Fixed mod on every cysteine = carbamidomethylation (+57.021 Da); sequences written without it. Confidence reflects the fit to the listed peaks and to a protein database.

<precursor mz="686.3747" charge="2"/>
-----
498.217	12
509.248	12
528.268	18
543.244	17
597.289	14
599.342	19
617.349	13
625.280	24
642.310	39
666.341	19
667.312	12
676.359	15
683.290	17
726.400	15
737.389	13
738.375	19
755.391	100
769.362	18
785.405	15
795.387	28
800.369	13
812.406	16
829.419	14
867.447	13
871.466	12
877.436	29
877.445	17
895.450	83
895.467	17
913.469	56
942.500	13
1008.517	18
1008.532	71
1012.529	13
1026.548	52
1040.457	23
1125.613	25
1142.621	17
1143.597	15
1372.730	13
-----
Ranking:
1. IVEGENIGTLVDL, 99%
Modifications: none
Calculated monoisotopic mass: 1370.7293 Da
Error: +4.0 ppm
Explained intensity: 61%
Cleavages seen: 7 of 12
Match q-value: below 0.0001
Source protein: Uridylate kinase (pyrH, A0A3M7TFI6)
Protein positions: 223-235
Measured neutral mass: 1370.735 Da
Residues whose order the peaks leave open: I1-E5, D12-L13
Annotated peaks: b5 = 528.268 | y6-H2O = 599.342 | y6 = 617.349 | b6-NH3 = 625.280 | b6 = 642.310 | b7-H2O = 737.389 | b7-NH3 = 738.375 | b7 = 755.391 | b8-NH3 = 795.387 | b8 = 812.406 | b9-H2O = 895.450 | b9 = 913.469 | b10-H2O = 1008.532 | y10-H2O = 1012.529 | b10 = 1026.548 | b11 = 1125.613

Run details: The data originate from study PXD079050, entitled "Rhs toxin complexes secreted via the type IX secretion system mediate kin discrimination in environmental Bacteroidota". The sample analysed here came from Chryseobacterium nematophagum. The sample: material: culture supernatant (secreted proteins); time: overnight culture; extract: TCA precipitation. The peptides come from proteins digested with trypsin. Source instrument: timsTOF HT.